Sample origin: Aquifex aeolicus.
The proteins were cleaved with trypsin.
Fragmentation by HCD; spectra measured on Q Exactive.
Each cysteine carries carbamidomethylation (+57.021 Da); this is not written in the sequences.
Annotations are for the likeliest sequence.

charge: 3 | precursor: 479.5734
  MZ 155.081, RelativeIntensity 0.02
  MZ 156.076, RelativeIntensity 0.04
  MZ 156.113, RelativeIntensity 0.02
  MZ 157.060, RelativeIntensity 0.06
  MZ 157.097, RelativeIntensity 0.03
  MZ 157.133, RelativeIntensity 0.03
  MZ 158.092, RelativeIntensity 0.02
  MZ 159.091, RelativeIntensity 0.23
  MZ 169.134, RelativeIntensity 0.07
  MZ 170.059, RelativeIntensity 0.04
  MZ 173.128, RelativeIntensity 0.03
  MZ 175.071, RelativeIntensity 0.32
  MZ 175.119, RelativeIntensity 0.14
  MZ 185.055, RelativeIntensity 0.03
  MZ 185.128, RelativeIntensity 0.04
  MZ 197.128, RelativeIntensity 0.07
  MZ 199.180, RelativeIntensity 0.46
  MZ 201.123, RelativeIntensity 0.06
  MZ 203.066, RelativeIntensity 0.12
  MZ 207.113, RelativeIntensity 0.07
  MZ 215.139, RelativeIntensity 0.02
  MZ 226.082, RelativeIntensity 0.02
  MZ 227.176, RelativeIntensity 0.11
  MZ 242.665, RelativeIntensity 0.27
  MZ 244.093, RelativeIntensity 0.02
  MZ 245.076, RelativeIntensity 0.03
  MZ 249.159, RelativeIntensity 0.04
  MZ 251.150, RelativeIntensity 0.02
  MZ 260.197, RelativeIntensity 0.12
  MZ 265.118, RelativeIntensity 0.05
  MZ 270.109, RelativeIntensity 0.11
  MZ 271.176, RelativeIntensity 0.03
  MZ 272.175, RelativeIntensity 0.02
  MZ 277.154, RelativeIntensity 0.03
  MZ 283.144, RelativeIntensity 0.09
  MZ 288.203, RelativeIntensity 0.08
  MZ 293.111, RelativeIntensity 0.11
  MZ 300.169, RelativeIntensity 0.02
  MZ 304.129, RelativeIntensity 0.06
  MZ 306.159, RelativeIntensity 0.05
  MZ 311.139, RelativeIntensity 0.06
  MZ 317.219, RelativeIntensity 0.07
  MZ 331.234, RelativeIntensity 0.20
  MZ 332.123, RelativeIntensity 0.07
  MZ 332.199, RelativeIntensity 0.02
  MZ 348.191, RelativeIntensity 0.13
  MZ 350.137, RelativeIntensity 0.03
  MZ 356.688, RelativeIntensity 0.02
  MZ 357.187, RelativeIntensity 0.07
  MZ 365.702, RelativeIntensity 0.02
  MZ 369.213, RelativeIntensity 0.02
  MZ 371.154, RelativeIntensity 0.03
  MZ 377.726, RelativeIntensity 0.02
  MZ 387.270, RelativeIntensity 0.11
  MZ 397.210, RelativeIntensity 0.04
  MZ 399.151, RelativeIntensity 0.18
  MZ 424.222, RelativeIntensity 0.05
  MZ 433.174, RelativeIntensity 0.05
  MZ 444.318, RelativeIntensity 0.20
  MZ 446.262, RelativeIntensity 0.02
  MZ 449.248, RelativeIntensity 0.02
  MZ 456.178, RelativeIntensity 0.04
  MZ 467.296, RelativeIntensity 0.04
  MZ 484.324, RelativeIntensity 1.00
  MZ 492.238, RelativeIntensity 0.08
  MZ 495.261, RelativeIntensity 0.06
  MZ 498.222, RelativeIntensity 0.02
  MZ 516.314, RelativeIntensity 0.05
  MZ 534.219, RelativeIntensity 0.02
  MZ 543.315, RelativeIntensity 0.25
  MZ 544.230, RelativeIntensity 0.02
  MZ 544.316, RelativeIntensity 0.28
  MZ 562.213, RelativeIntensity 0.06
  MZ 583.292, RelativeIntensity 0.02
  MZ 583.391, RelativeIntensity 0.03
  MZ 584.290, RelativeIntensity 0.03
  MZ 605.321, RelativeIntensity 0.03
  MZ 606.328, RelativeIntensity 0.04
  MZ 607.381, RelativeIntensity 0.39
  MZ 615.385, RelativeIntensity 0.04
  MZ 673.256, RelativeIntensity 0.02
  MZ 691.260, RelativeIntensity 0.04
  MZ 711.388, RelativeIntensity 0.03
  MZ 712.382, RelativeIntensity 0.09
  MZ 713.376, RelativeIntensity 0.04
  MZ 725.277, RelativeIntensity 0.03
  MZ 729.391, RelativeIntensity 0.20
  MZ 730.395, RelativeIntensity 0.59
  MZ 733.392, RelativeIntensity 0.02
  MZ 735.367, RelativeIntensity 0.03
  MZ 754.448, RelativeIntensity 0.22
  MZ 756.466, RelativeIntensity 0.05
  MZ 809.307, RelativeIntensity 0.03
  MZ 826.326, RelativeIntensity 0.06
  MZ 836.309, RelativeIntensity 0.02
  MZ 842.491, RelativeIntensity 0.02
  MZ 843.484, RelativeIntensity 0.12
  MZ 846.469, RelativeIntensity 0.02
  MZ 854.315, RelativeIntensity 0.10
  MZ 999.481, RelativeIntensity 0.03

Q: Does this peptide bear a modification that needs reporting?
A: No reportable modification.

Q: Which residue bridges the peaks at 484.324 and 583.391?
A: Spacing 99.067 -> valine (V), residue mass 99.068.

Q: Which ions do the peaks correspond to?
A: 175.12 y1; 288.20 y2; 387.27 y3; 484.32 y4; 242.67 y4(2+); 583.39 y5; 293.11 b2; 456.18 b3; 725.28 b6; 854.32 b7; 158.09 y1-NH3; 271.18 y2-NH3; 467.30 y4-NH3; 836.31 b7-H2O; 265.12 a2; 826.33 a7; 270.11 int(PGD); 399.15 int(PGDE); 433.17 int(YPGD); 498.22 int(PGDEV)

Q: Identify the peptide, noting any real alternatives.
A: YEYPGDEVPVIR
Chance of being right: 0.99

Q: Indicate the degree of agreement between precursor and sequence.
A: Since the calculated m/z is 479.5734, the error works out to 0.0 ppm.

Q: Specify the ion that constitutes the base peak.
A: m/z 484.324 is y4: the last 4 residues (PVIR), charge 1+.